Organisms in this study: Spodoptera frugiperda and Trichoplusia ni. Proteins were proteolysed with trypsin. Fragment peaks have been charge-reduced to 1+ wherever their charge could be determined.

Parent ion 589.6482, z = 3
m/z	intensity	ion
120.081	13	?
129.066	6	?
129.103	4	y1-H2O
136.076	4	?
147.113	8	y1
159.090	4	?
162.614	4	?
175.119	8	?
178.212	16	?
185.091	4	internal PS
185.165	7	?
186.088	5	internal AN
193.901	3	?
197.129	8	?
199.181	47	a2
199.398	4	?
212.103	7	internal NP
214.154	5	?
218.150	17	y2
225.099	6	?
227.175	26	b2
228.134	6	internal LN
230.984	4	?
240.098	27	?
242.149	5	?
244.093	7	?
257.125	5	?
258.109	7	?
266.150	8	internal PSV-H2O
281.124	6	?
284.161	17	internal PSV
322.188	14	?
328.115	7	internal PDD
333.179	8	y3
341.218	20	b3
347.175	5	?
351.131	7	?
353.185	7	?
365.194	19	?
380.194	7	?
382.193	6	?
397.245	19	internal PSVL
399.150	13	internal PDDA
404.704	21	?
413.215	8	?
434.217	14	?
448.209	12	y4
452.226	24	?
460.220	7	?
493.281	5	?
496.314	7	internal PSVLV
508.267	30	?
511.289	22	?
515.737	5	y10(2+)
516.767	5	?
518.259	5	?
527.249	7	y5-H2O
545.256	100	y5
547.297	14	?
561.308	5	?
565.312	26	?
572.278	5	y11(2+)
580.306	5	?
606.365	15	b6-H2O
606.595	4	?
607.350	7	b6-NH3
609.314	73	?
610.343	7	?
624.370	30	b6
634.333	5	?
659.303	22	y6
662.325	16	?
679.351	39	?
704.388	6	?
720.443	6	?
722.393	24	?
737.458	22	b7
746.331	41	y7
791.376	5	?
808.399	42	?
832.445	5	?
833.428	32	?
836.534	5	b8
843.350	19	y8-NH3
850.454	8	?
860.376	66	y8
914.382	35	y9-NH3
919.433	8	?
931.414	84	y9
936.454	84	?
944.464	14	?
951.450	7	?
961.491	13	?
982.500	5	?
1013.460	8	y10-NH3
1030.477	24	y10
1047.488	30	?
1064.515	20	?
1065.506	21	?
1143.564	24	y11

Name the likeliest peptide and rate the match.
* ILNPSVLVANSNPDDAK (very strong, 99%)

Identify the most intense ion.
The ion observed at m/z 545.256 is y5. It represents the last 5 residues (PDDAK), charge 1+.

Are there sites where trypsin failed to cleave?
None present.

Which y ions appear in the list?
y1, y2, y3, y4, y5, y6, y7, y8, y9, y10 and y11.